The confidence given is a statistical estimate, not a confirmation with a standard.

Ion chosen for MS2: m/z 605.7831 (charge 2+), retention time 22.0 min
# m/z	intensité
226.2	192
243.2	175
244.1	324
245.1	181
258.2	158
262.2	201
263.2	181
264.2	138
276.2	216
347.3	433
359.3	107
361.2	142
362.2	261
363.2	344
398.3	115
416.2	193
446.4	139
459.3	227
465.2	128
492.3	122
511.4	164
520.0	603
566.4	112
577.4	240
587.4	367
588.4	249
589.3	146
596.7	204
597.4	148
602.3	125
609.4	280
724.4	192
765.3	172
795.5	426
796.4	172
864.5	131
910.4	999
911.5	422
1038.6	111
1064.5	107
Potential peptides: {"GDKDADYVAEK": 0.99}
Modified residues: none; Chemical formula: C51H79N13O21; Share of listed intensity explained: 62%; Bonds covered: 10 of 10; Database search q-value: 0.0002; Order not fixed by the main ion series: none
Fragment assignments:
mz,ion
910.4,y8
520.0,y9++
347.3,y3
795.5,y7
911.5,y8 iso1
244.1,b5++
609.4,y5
577.4,y10++
276.2,y2
596.7,precursor-H2O++
416.2,b4
724.4,y6
796.4,y7 iso1
765.3,b7
258.2,y2-H2O
446.4,y4
864.5,b8
602.3,b6
398.3,b4-H2O or y7++
1038.6,y9
1064.5,b10

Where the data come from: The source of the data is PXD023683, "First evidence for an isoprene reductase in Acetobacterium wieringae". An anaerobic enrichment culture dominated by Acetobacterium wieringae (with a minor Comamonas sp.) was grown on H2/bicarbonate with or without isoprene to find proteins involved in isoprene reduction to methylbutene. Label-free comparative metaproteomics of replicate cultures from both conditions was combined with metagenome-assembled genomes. Sample conditions: organism: enrichment culture (Acetobacterium wieringae and Comamonas sp.); material: cells; medium: H2/bicarbonate minimal medium; treatment: no isoprene; time: 10 days. Protease used: trypsin. The spectra come from Orbitrap Fusion Lumos, and fragmentation was by HCD. Fragments were measured at unit resolution, so match them within 0.5 m/z.